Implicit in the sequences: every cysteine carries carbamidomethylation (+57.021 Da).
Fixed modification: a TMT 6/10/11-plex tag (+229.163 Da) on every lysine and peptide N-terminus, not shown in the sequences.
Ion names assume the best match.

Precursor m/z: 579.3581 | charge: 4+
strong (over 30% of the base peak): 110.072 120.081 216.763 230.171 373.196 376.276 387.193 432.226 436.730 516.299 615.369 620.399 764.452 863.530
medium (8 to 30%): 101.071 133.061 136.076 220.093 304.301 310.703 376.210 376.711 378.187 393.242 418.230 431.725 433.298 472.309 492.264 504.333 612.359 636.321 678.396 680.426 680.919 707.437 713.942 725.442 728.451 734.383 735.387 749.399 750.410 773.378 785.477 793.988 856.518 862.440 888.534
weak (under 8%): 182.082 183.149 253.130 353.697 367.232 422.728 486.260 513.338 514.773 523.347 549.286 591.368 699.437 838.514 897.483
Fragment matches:
* 376.276 = y1 +K
* 433.298 = y2 +G
* 504.333 = y3 +A
* 591.368 = y4 +S
* 678.396 = y5 +S
* 888.534 = y7 +PL
* 680.426 = y9++ +NK
* 793.988 = y12++ +GAV
* 516.299 = b3 +TAN
* 615.369 = b4 +V
* 728.451 = b5 +L
* 785.477 = b6 +G
* 856.518 = b7 +A
* 713.942 = b10++ +VNK
* 230.171 = cleaved tag
Best hit: TANVLGAVNKPLSSAGK (99%)
Monoisotopic mass: 2313.3989 Da; Precursor mass error: +1.9 ppm; Explained intensity: 25%; Bonds covered: 12 of 16; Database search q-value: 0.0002; Observed mass: 2313.403 Da; Order taken from the database: T1-N3, N9-K10, P11-L12

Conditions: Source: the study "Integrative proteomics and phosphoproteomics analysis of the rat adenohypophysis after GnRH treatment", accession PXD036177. The sample is from Rattus norvegicus. The sample: material: adenohypophysis; multiplexed conditions: negative control and GnRH (gonadorelin) treated. Protease: trypsin. These are HCD spectra acquired on Q Exactive HF.